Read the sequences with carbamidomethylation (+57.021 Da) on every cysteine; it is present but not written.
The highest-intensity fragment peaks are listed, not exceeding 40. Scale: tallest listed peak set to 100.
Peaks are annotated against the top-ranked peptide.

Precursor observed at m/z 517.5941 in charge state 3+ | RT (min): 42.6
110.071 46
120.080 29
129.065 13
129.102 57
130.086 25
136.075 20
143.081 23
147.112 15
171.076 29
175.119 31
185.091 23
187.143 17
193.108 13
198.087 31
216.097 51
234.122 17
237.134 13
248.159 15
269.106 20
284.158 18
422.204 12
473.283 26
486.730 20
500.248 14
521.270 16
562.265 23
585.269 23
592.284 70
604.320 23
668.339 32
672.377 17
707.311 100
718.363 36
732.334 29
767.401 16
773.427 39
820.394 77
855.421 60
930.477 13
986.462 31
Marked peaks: 175.119: y1, 473.283: y4, 604.320: y5, 718.363: y6, 855.421: y7, 986.462: y8, 562.265: y9^2+, 668.339: y11^2+, 216.097: b2, 198.087: b2-H2O, 110.071: H immonium
Likeliest peptide: TNLVHMHNMALNR (0.99)
Modifications: none
Explained intensity: 33%
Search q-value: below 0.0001
Protein: GPR158/179 extracellular domain-containing protein (MEDL_55765, A0A8S3UBG0)
Position in protein: 55-67
Precursor neutral mass: 1549.760 Da
Order not shown by the fragments: T1-N2, L3-V4, A10-N12

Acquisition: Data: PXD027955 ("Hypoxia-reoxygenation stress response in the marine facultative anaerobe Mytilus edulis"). The sample derives from Mytilus edulis. The protease here was trypsin. Spectrometer: Q Exactive.